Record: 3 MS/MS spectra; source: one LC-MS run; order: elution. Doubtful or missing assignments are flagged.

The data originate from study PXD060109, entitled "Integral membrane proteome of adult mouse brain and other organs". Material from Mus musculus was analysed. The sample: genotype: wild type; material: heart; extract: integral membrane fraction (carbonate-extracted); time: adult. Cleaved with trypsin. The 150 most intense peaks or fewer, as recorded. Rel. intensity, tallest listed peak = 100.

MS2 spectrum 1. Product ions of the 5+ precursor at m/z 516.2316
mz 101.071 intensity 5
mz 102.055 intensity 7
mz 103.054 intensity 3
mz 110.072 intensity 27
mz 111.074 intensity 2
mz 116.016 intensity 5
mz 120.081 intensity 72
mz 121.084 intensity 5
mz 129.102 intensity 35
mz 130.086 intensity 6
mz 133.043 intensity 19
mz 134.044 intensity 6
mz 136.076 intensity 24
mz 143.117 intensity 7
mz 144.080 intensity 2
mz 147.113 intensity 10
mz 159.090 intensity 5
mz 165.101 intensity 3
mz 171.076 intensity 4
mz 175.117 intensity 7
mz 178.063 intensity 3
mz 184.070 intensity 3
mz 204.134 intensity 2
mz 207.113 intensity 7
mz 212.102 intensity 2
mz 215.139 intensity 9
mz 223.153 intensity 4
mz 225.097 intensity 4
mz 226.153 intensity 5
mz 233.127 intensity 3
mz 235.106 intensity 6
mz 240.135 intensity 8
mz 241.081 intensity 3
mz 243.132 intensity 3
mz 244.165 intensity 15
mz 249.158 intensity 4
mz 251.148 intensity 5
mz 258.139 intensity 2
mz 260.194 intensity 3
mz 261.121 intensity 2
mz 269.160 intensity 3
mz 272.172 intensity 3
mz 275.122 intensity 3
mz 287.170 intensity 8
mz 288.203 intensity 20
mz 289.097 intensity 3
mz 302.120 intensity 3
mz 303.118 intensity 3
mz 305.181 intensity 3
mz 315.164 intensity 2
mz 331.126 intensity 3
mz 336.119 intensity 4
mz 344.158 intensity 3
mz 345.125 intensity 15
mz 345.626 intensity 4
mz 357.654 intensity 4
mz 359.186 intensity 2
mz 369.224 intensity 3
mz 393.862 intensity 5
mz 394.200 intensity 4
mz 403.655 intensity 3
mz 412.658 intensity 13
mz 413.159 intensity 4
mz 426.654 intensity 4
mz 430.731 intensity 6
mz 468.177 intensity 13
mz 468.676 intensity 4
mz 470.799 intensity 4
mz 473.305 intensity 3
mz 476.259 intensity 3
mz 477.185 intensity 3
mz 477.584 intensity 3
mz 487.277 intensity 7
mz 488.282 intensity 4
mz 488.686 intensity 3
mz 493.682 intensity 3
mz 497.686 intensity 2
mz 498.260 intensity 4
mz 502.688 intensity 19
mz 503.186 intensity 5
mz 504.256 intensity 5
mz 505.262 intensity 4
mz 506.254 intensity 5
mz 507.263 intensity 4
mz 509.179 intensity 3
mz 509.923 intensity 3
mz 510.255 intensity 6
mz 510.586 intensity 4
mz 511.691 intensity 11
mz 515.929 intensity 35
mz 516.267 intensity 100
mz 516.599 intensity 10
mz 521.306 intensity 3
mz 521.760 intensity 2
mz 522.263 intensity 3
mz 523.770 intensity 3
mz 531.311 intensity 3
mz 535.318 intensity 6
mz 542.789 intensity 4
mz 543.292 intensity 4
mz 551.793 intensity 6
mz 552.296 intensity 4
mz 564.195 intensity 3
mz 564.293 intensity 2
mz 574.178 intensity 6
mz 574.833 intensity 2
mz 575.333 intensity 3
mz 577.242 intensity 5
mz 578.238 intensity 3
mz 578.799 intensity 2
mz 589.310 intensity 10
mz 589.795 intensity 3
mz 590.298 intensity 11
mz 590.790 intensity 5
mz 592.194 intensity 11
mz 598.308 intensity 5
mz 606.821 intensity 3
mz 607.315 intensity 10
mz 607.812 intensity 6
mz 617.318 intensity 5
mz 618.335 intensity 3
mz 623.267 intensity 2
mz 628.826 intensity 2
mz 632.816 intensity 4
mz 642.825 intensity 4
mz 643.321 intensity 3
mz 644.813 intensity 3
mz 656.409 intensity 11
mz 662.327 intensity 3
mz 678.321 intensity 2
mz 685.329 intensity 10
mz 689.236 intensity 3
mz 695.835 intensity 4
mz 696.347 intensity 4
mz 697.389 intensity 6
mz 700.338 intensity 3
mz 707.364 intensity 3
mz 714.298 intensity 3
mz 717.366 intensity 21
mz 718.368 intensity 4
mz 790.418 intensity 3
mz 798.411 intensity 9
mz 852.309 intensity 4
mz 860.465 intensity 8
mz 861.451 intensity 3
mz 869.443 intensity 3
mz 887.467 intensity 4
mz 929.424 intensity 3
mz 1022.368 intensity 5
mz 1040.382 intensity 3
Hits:
* [Formyl]-HHC[Carbamidomethyl]EPYTSFC[Carbamidomethyl]QEIYSHTKPK	probable
Peak assignments:
* 147.113 = y1+
* 244.165 = y2+
* 473.305 = y4+
* 697.389 = y6+
* 860.465 = y7+
* 430.731 = y7++
* 487.277 = y8++
* 551.793 = y9++
* 695.835 = y11++
* 303.118 = b2+
* 592.194 = b4+
* 689.236 = b5+
* 345.125 = b5++
* 852.309 = b6+
* 426.654 = b6++
* 477.185 = b7++
* 1040.382 = b8+
* 129.102 = y1-H2O+
* 130.086 = y1-NH3+
* 226.153 = y2-H2O+
* 542.789 = y9-H2O++
* 606.821 = y10-H2O++
* 607.315 = y10-NH3++
* 574.178 = b4-H2O+
* 336.119 = b5-H2O++
* 468.177 = b7-H2O++
* 1022.368 = b8-H2O+
* 511.691 = b8-H2O++
* 275.122 = a2+
* 564.195 = a4+
* 101.071 = imm Q
* 102.055 = imm E
* 110.072 = imm H
* 120.081 = imm F
* 133.043 = imm C(cam)
* 136.076 = imm Y
* 111.074 = imm H isotope
* 121.084 = imm F isotope
* 345.626 = b5++ isotope
* 468.676 = b7-H2O++ isotope
* 543.292 = y9-H2O++ isotope
* 552.296 = y9++ isotope
* 607.812 = y10-NH3++ isotope

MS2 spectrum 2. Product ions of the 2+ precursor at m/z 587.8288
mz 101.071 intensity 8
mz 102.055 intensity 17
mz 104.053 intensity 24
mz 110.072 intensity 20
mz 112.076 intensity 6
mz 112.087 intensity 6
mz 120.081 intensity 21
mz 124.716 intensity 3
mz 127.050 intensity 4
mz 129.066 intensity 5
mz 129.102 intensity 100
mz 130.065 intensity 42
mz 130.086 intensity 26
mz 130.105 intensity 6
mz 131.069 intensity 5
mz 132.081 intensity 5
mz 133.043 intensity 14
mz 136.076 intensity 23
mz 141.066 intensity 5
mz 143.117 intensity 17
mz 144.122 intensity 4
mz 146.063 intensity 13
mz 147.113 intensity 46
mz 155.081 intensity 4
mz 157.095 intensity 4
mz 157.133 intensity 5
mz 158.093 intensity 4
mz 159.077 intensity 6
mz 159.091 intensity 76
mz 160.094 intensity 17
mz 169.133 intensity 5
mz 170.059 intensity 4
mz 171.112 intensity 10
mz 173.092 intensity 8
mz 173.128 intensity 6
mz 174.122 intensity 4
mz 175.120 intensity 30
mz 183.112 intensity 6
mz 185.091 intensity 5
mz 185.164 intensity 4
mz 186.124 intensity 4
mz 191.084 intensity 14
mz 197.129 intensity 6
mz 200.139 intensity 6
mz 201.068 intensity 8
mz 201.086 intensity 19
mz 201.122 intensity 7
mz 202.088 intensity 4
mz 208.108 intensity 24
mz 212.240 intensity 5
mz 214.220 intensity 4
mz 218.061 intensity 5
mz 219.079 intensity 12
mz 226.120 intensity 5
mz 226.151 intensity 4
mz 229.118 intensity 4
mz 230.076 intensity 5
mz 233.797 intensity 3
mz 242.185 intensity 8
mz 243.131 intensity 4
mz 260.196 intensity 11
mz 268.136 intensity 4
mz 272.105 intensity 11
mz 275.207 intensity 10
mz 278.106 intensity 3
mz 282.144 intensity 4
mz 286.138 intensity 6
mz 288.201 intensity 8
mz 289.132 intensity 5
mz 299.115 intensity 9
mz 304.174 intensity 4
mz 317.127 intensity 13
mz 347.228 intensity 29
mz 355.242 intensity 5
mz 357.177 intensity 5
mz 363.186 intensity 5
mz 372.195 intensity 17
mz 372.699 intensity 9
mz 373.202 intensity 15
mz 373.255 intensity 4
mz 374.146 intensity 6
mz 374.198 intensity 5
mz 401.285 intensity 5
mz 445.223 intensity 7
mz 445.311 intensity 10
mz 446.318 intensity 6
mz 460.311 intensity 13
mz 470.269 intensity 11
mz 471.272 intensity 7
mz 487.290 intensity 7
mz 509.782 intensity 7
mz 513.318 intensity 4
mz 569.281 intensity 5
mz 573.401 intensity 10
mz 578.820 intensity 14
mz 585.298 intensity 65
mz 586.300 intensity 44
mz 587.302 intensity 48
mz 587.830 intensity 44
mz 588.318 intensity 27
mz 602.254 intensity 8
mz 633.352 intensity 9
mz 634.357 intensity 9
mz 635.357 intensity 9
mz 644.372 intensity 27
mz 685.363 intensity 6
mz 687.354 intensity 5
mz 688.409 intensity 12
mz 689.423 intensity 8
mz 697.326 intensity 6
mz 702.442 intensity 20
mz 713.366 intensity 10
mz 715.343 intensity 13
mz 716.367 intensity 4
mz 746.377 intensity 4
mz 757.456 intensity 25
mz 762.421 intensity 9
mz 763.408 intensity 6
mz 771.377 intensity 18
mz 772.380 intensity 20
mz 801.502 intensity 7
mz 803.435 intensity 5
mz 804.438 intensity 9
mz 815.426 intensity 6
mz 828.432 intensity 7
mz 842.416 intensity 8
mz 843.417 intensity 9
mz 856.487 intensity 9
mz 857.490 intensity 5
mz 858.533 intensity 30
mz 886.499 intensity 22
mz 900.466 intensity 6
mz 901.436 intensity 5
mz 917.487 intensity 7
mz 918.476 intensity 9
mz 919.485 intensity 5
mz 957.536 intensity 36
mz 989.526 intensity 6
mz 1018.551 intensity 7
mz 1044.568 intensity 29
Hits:
* [Formyl]-KC[Carbamidomethyl]GVEIISLK	possible
* K[Formyl]C[Carbamidomethyl]GVEIISLK	possible
Peak assignments, assuming the first:
* 147.113 = y1+
* 260.196 = y2+
* 347.228 = y3+
* 460.311 = y4+
* 573.401 = y5+
* 702.442 = y6+
* 801.502 = y7+
* 858.533 = y8+
* 1018.551 = y9+
* 509.782 = y9++
* 157.095 = b1+
* 317.127 = b2+
* 374.146 = b3+
* 602.254 = b5+
* 715.343 = b6+
* 828.432 = b7+
* 130.086 = y1-NH3+
* 242.185 = y2-H2O+
* 299.115 = b2-H2O+
* 697.326 = b6-H2O+
* 129.102 = a1+
* 289.132 = a2+
* 578.820 = precursor-H2O++
* 587.830 = precursor++
* 286.138 = internal-GVE
* 102.055 = imm E
* 133.043 = imm C(cam)
* 130.105 = a1+ isotope

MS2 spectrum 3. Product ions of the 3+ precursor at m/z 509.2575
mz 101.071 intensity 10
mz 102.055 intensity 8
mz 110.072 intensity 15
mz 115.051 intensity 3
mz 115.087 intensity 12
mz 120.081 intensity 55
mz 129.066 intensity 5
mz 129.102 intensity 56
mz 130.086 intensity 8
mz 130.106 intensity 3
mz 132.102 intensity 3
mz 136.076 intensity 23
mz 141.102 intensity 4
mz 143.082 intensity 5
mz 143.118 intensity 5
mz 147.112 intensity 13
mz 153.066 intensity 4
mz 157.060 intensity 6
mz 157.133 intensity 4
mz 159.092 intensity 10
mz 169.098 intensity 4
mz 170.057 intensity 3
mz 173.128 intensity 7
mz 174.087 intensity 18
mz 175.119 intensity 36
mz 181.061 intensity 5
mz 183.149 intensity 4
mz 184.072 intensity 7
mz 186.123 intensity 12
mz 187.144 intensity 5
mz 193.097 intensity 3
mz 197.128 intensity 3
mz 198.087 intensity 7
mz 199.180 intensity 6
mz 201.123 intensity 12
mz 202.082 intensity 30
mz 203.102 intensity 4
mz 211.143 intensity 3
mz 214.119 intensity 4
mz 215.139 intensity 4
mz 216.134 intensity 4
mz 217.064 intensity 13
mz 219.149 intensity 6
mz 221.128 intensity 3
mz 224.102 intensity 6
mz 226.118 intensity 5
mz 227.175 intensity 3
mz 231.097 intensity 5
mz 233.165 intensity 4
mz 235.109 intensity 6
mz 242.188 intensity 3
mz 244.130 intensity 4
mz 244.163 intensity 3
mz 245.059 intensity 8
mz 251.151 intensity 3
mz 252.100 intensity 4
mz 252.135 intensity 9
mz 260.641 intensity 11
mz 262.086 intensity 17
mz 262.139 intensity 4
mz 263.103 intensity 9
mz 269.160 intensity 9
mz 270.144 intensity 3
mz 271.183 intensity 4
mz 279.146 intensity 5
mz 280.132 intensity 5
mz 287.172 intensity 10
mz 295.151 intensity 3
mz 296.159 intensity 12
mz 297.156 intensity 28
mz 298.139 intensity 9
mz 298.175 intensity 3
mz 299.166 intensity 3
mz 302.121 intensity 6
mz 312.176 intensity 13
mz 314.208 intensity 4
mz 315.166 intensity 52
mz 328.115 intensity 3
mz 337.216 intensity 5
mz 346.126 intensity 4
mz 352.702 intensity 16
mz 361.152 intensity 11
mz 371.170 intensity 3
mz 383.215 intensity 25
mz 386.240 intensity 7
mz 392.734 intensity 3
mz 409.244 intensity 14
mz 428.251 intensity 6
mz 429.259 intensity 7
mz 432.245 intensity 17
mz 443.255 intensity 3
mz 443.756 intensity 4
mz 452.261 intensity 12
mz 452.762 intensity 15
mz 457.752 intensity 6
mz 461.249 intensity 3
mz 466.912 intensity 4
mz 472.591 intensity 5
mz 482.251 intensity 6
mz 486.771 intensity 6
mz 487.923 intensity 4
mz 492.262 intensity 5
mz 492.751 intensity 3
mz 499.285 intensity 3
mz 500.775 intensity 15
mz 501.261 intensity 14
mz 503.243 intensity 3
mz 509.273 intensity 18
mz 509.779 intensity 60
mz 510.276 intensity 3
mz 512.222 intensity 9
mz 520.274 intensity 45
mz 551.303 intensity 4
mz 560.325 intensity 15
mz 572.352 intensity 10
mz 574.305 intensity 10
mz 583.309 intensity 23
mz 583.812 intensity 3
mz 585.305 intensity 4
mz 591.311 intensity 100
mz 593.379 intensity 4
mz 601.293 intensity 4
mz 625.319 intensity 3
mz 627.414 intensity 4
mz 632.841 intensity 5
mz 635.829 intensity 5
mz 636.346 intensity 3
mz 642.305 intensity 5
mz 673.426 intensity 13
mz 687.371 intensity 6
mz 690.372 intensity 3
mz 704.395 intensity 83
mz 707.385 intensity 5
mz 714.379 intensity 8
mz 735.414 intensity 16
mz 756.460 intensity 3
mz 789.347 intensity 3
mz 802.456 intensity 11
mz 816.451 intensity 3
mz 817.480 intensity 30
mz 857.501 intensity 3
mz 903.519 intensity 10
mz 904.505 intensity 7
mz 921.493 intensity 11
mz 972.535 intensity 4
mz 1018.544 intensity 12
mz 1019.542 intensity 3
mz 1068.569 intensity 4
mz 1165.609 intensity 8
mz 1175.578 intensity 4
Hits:
* M[Oxidation]NVFDTELKGLS[Formyl]K	probable
Peak assignments:
* 147.112 = y1+
* 262.139 = y2+
* 432.245 = y4+
* 673.426 = y6+
* 337.216 = y6++
* 802.456 = y7+
* 903.519 = y8+
* 452.261 = y8++
* 1018.544 = y9+
* 1165.609 = y10+
* 583.309 = y10++
* 632.841 = y11++
* 262.086 = b2+
* 361.152 = b3+
* 129.102 = y1-H2O+
* 130.086 = y1-NH3+
* 244.130 = y2-H2O+
* 392.734 = y7-H2O++
* 443.255 = y8-H2O++
* 500.775 = y9-H2O++
* 501.261 = y9-NH3++
* 574.305 = y10-H2O++
* 198.087 = b2-CH4SO+
* 245.059 = b2-NH3+
* 297.156 = b3-CH4SO+
* 487.923 = precursor-CH4SO+++
* 328.115 = internal-DTE-H2O
* 346.126 = internal-DTE
* 428.251 = internal-ELKG
* 102.055 = imm E
* 120.081 = imm F
* 130.106 = y1-H2O+ isotope
* 583.812 = y10++ isotope
* 1019.542 = y9+ isotope